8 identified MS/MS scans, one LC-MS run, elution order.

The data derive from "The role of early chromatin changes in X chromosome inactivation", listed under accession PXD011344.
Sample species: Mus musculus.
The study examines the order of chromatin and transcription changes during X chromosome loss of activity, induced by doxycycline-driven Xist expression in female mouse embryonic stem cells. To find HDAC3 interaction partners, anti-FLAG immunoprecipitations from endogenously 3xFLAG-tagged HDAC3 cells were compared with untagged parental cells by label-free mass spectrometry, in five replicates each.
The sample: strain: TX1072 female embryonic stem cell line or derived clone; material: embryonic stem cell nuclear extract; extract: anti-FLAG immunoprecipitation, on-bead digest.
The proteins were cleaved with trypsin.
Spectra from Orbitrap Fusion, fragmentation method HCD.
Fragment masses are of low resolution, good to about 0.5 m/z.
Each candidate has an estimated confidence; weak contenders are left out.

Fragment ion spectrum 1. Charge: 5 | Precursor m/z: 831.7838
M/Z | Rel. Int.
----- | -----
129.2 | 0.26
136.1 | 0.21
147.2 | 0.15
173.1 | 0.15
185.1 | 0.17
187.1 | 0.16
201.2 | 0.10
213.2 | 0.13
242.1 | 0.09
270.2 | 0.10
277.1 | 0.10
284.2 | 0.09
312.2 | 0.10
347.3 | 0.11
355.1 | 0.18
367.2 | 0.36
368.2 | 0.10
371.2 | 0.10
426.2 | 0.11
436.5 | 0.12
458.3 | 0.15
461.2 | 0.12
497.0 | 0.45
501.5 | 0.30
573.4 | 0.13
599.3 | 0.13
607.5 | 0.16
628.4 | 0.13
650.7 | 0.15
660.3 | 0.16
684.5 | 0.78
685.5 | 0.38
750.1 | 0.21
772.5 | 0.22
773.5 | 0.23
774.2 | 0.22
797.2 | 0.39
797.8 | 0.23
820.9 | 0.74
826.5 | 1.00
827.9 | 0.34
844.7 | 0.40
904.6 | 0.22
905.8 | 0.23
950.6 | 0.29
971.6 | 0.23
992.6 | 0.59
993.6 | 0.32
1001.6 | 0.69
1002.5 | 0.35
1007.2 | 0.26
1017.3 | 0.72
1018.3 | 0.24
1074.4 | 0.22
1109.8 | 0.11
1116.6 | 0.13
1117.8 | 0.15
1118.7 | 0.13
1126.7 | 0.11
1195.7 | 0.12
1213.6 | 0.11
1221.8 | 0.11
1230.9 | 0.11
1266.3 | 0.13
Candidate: RVDIDEFDENKFVDEHEEAAAAAGEPGPDPCEVDGLLR
Confidence: fairly high
Backbone bonds with an ion: 14 of 37
From protein: Actin-related protein 2/3 complex subunit 5-like protein (Arpc5l, Q9D898)
Identified fragments: y3++ (201.2) | y2-H2O (270.2) | b3 (371.2) | y4 (458.3) | y9++ (501.5) | y5 (573.4) | b5 (599.3) | y11++ (607.5) | y13++ (684.5) | b19+++ (773.5) | b20+++ (797.2) | b21+++ (820.9) | b22+++ (844.7) | y8 (904.6) | y9 (1001.6) | y9 isotope (1002.5) | y10 (1116.6) | y11 (1213.6) | b21-H2O++ (1221.8) | b21++ (1230.9) | b22++ (1266.3)

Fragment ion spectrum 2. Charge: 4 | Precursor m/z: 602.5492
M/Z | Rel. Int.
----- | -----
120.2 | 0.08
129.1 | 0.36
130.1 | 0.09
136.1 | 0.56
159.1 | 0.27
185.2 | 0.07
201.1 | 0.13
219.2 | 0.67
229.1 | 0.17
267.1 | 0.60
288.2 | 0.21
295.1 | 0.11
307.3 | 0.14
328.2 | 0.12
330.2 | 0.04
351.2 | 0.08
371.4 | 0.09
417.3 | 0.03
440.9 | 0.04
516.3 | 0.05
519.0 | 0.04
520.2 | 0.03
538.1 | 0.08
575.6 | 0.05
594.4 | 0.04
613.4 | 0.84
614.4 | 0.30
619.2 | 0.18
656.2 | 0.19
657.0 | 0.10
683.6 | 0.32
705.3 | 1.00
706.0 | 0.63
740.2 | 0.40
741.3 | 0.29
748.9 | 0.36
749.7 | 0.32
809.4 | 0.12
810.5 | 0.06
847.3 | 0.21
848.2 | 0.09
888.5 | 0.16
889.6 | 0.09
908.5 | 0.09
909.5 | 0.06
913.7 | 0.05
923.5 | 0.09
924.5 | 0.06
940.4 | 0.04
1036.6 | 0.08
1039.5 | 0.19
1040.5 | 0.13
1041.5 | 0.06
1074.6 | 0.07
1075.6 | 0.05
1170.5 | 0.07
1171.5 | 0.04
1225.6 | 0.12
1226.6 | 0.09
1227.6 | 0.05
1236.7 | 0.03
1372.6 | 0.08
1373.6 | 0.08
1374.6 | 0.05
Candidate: YMFFNREDVMWFKPVELR
Confidence: high
Backbone bonds with an ion: 10 of 17
From protein: Pre-rRNA-processing protein TSR1 homolog (Tsr1, Q5SWD9)
Identified fragments: imm(F) (120.2) | imm(Y) (136.1) | imm(W) (159.1) | a2 (267.1) | y2 (288.2) | b2 (295.1) | y5++ (307.3) | y6++ (371.4) | y3 (417.3) | y4 (516.3) | y9-H2O++ (594.4) | y5 (613.4) | y5 isotope (614.4) | y15+++ (656.2) | y16+++ (705.3) | y17+++ (748.9) | y7 (888.5) | y7 isotope (889.6) | y8 (1074.6) | y8 isotope (1075.6)

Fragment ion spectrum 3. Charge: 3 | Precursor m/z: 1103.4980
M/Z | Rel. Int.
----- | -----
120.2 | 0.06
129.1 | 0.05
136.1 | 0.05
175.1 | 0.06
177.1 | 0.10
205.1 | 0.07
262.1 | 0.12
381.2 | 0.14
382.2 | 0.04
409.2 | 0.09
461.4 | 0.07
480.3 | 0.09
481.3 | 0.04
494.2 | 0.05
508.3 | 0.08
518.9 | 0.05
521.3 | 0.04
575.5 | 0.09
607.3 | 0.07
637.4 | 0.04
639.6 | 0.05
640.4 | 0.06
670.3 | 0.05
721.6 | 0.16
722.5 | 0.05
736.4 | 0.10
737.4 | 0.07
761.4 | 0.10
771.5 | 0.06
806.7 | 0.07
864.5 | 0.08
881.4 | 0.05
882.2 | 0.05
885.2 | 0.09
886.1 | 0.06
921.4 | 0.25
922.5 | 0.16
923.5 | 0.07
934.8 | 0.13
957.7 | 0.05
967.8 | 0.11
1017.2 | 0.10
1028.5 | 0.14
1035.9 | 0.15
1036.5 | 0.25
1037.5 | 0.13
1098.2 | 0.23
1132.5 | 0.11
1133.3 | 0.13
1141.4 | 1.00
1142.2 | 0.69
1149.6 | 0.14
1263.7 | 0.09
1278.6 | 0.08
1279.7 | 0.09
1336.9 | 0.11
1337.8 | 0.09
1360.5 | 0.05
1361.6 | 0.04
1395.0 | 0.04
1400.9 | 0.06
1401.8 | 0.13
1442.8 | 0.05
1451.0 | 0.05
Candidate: GFGFVEFEDPRDADDAVYELDGKELCSER
Confidence: high
Backbone bonds with an ion: 17 of 28
From protein: Serine/arginine-rich splicing factor 5 (Srsf5, O35326)
Identified fragments: imm(F) (120.2) | imm(Y) (136.1) | y1 (175.1) | a2 (177.1) | b2 (205.1) | b3 (262.1) | a4 (381.2) | b4 (409.2) | y8++ (461.4) | a5 (480.3) | y4 (494.2) | b5 (508.3) | y9++ (518.9) | y10++ (575.5) | y5 (607.3) | b6 (637.4) | y12++ (721.6) | y6 (736.4) | y20+++ (761.4) | y7 (864.5) | b16++ (885.2) | y8 (921.4) | y8 isotope (922.5) | b17++ or y24+++ (934.8) | b9 (1028.5) | y9 (1036.5) | y9 isotope (1037.5) | y20++ (1141.4) | y10 (1149.6) | y11 (1278.6) | y23++ (1336.9)

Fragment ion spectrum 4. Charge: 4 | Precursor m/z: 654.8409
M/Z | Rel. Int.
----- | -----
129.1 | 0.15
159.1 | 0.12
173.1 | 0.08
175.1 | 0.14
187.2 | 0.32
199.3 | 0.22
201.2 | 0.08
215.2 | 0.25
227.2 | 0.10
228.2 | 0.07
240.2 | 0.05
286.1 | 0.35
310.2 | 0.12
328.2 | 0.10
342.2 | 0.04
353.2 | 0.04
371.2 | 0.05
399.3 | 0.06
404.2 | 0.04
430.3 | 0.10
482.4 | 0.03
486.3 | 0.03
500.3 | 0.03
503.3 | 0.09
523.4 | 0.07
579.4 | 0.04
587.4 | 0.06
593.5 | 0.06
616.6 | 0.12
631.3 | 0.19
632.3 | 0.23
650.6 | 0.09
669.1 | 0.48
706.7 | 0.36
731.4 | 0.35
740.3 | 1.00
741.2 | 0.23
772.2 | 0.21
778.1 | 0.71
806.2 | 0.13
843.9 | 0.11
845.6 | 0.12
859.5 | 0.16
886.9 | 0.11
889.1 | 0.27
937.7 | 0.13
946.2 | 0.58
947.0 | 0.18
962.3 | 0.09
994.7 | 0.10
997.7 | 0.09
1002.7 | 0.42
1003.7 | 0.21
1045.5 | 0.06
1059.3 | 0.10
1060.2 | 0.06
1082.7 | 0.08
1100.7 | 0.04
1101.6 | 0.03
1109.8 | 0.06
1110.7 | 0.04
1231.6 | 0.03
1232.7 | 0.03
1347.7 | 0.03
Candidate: GDILTLLNSTNKDWWKVEVNDR
Confidence: high
Backbone bonds with an ion: 16 of 21
From protein: Spectrin alpha chain, non-erythrocytic 1 (Sptan1, P16546)
Identified fragments: imm(W) (159.1) | b2 (173.1) | y1 (175.1) | b3 (286.1) | a4 (371.2) | b4 (399.3) | y3 (404.2) | y7++ (430.3) | b5-H2O (482.4) | y4-NH3 (486.3) | b5 (500.3) | y4 (503.3) | y8++ (523.4) | y9++ (616.6) | y15+++ (631.3) | y5 (632.3) | p-H2O++++ (650.6) | y16+++ (669.1) | y17+++ (706.7) | y6 (731.4) | y18+++ (740.3) | y13++ (845.6) | y7 (859.5) | y14++ (889.1) | y15++ (946.2) | y16++ (1002.7) | y8 (1045.5) | y17++ (1059.3) | y18-H2O++ (1100.7) | y18++ (1109.8) | y9 (1231.6)

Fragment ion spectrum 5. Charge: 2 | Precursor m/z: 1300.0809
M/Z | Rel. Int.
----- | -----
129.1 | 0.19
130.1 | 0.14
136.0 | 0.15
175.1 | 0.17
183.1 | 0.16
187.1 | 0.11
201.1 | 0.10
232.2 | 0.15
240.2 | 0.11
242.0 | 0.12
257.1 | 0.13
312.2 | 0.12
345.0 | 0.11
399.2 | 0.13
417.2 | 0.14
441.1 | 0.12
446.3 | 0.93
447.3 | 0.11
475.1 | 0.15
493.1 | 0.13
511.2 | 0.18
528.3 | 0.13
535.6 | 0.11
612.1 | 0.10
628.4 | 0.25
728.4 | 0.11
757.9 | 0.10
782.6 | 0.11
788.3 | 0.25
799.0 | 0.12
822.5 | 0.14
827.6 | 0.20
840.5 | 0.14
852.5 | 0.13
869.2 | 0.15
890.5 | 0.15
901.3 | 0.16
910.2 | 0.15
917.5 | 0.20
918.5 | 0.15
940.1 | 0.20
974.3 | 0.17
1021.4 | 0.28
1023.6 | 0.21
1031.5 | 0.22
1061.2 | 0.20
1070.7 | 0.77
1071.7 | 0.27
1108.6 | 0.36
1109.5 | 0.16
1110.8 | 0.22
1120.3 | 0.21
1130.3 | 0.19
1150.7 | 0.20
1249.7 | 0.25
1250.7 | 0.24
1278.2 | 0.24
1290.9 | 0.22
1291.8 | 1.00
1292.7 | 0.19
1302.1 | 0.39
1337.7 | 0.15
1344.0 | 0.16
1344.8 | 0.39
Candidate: (-17.03)-QMREMEENFALEAANYQDTIGR
Confidence: high
Backbone bonds with an ion: 11 of 21
From protein: Vimentin (Vim, P20152)
Identified fragments: imm(Y) (136.0) | y1 (175.1) | y2 (232.2) | b3 (399.2) | y4 (446.3) | y4 isotope (447.3) | b4-NH3 (511.2) | b4 (528.3) | b6 (788.3) | y7 (852.5) | b7 (917.5) | b7 isotope (918.5) | b8 (1031.5) | y10 (1108.6) | y10 isotope (1109.5) | b10 (1249.7) | b10 isotope (1250.7) | b11-H2O (1344.8)

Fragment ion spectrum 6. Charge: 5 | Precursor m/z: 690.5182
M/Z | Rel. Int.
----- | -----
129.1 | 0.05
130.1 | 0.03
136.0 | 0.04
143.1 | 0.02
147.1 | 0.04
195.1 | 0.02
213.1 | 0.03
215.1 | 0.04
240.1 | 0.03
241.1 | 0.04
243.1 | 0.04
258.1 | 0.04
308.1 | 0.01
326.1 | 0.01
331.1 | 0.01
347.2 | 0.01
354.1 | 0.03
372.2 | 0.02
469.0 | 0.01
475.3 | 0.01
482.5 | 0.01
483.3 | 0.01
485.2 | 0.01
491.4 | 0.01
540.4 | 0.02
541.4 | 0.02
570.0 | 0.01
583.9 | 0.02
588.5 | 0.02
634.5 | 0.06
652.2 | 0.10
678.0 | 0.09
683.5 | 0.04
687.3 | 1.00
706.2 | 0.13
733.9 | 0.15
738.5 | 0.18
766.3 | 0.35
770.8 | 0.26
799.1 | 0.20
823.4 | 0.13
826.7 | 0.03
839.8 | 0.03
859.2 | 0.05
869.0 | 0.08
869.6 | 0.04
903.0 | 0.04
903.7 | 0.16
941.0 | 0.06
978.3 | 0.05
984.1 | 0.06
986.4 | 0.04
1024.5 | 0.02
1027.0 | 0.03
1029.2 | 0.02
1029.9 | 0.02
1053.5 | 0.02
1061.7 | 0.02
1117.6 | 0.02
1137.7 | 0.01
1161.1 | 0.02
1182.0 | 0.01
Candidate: QELEEICHDLEARVEEEEERCQYLQAEK
Confidence: high
Backbone bonds with an ion: 5 of 27
From protein: Myosin-9 (Myh9, Q8VDD5)
Identified fragments: y1-H2O (129.1) | imm(Y) (136.0) | y1 (147.1) | b2-H2O (240.1) | b2-NH3 (241.1) | b3-NH3 (354.1) | y10++ (634.5) | p-H2O^5 (687.3) | b12++ (706.2) | y20+++ or b20+++ (823.4) | y21+++ (869.0) | y23+++ (941.0)

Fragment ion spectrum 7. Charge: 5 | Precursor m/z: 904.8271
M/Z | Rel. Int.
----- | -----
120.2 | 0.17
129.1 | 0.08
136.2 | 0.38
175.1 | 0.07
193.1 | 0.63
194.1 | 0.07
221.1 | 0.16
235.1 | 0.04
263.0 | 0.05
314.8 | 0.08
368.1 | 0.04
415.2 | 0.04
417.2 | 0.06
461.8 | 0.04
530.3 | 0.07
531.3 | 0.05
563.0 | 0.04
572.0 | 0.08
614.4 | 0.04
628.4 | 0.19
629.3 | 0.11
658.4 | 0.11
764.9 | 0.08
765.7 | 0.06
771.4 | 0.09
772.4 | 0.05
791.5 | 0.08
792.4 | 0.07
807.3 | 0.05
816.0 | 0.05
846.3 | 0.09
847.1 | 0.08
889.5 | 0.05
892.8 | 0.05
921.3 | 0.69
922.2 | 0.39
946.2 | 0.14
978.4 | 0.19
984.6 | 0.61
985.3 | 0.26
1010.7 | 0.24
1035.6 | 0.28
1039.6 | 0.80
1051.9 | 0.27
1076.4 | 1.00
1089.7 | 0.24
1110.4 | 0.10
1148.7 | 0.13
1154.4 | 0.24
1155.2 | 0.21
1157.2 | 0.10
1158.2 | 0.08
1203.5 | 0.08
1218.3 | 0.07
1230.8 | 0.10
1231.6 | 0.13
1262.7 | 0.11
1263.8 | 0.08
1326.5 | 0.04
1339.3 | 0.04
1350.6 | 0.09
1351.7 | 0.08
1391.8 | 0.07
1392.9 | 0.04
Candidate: GYFDEEMNRILSDPSDDTKGFFDPNTHENLTYLQLLER
Confidence: high
Backbone bonds with an ion: 19 of 37
From protein: Plectin (Plec, Q9QXS1)
Identified fragments: imm(F) (120.2) | imm(Y) (136.2) | y1 (175.1) | a2 (193.1) | b2 (221.1) | b3 (368.1) | y3 (417.2) | y4 (530.3) | b9++ (572.0) | b10++ (628.4) | y5 (658.4) | y12++ (764.9) | y6 (771.4) | y6 isotope (772.4) | y21+++ (846.3) | y15++ (921.3) | y25+++ (984.6) | y8 (1035.6) | y27+++ or y17++ (1051.9) | y9 (1148.7) | y19++ (1154.4) | y20++ (1218.3) | y10 (1262.7) | y10 isotope (1263.8) | b11-H2O (1350.6) | y11 (1391.8) | y11 isotope (1392.9)

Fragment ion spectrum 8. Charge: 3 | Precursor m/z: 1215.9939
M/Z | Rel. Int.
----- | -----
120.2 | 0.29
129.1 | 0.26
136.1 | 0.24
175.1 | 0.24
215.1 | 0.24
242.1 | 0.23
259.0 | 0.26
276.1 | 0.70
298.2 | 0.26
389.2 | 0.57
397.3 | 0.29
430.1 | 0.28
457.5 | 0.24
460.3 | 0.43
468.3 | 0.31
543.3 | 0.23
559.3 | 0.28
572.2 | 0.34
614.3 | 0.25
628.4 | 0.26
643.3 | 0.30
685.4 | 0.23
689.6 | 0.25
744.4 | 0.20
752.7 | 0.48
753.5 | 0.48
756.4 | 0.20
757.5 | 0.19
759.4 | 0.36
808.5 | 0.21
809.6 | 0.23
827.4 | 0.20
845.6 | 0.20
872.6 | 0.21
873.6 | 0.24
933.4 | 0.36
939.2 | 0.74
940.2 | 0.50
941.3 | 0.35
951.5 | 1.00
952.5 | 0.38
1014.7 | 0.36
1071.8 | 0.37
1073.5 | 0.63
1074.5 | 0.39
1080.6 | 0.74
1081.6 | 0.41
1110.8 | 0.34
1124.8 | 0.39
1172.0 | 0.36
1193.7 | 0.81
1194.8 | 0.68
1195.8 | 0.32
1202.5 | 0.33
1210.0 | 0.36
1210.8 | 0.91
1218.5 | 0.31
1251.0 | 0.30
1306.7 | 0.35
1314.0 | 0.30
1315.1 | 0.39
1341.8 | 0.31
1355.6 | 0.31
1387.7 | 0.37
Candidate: FQLAVEALEQEKQGLQSQIAQILEGGQQLAHLK
Confidence: high
Backbone bonds with an ion: 13 of 32
From protein: Nestin (Nes, Q6P5H2)
Identified fragments: y1-H2O (129.1) | y2-H2O (242.1) | b2-NH3 (259.0) | b2 (276.1) | b3 (389.2) | y3 (397.3) | b4 (460.3) | y4 (468.3) | b5 (559.3) | b7 (759.4) | b8 (872.6) | y9 (951.5) | y9 isotope (952.5) | b18++ (1014.7) | y10 (1080.6) | y10 isotope (1081.6) | y11 (1193.7) | p-H2O+++ (1210.0) | y12 (1306.7) | y25++ (1387.7)